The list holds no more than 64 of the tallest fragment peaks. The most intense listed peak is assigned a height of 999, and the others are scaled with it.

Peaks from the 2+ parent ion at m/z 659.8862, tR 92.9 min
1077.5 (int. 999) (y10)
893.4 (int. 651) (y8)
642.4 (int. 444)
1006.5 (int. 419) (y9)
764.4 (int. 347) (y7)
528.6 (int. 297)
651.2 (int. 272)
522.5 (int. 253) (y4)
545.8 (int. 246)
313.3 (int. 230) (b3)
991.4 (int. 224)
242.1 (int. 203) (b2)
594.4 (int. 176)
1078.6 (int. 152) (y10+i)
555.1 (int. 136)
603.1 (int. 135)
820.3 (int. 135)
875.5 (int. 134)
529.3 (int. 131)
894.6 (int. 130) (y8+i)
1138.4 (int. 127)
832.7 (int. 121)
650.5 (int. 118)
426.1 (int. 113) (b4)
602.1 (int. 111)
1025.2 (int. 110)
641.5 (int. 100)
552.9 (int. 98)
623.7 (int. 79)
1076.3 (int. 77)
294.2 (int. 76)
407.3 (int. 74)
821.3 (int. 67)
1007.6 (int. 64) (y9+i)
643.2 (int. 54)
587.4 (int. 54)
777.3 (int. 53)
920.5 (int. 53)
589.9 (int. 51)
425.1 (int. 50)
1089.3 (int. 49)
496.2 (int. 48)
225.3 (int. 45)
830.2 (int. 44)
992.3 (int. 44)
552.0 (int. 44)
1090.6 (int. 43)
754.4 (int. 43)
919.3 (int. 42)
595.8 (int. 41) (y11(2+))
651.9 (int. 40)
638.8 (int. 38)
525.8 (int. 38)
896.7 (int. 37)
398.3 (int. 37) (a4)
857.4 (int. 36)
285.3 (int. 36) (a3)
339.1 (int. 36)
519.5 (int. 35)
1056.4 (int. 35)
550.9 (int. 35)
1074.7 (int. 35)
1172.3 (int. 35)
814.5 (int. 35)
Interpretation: KIALEGANVIYK
Probability correct: 0.98
Chemical formula: C61H103N15O17 | Source protein: TATA box-binding protein-like 1 (Tbpl1, P62340) | Location: 30-41 | Species: Mus musculus | Precursor neutral mass: 1317.758 Da | Residues whose order the peaks leave open: G6-N8, V9-K12

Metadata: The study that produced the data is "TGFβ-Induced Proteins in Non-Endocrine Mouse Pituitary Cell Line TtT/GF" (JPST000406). Derived from Mus musculus. The sample: strain: TtT/GF; material: cultured cells; silac mix: vehicle (light) and TGFβ (heavy); fraction: fraction 3. The digestion used trypsin. Instrument = LTQ Orbitrap. The fragment scans are low resolution (about ±0.5 m/z).